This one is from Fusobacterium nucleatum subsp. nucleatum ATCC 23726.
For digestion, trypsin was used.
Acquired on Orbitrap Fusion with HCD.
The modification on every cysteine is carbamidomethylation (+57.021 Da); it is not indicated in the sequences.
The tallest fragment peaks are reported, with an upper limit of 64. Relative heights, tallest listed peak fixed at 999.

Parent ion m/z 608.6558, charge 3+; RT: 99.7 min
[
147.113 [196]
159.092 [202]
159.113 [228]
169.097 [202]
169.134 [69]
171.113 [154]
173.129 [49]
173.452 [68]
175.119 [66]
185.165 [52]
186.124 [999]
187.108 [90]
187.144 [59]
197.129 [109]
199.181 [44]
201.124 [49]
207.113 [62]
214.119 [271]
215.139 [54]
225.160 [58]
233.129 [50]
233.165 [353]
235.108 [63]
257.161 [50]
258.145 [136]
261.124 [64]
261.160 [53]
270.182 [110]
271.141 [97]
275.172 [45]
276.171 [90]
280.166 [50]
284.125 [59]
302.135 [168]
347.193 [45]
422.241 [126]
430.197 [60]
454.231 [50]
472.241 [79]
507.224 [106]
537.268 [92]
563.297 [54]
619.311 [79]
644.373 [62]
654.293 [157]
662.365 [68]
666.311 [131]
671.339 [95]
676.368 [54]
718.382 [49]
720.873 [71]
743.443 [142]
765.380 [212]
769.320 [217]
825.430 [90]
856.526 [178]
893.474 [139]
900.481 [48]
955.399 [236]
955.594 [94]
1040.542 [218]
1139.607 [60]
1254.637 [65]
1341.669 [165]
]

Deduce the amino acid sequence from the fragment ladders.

The 3+ precursor ion, m/z 608.6558, has neutral mass 1822.946 Da.

y series from the C-terminal end, starting value H2O + H+ (19.018):
y1 147.113: +128.095 = K
y2 275.172: +128.059 = Q
y3 422.241: +147.069 = F
y4 537.268: +115.027 = D
y5 666.311: +129.043 = E
y6 765.380: +99.069 = V
y7 893.474: +128.094 = K
y8 1040.542: +147.068 = F
y9 1139.607: +99.065 = V
y10 1254.637: +115.030 = D
y11 1341.669: +87.032 = S
Mass difference, last y ion to MH+: 482.28 = a gap, left open

Reading from the N-terminal end, the b series starts at a proton (1.007):
b2 214.119: +213.112 = a gap (could be G + R, or N + V, in either order)
b3 271.141: +57.022 = G

From b 271.141, y 1341.669 and the neutral mass: 212.15 = a gap (could be L/I + V, in either order)

These singly charged ions give only part of the sequence: (213.112 Da)G(212.15 Da)SDVFKVEDFQK.

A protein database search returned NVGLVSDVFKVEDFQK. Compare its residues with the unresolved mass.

NV weighs 213.111, for the gap of 213.112.
LV weighs 212.152, for the gap of 212.15.
The whole peptide comes to 1822.947 Da, against 1822.946 measured.

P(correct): 99%
Assignments: a2 (186.124), b2 (214.119), int VS-CO (159.113), y8 (1040.542), y6 (765.380), int VS-H2O (169.097), y1 (147.113), int VSD (302.135), y11 (1341.669), int GL (171.113), y7 (893.474), y2-NH3 (258.145), y5 (666.311), y3 (422.241), int VGL (270.182), b3 (271.141), y11++ (671.339), y4 (537.268), int FK (276.171), int VS (187.108), y10-NH3++ (619.311), int KVED (472.241), y12++ (720.873), y10 (1254.637), y9 (1139.607), int VSD-H2O (284.125), y2-H2O (257.161), y2 (275.172)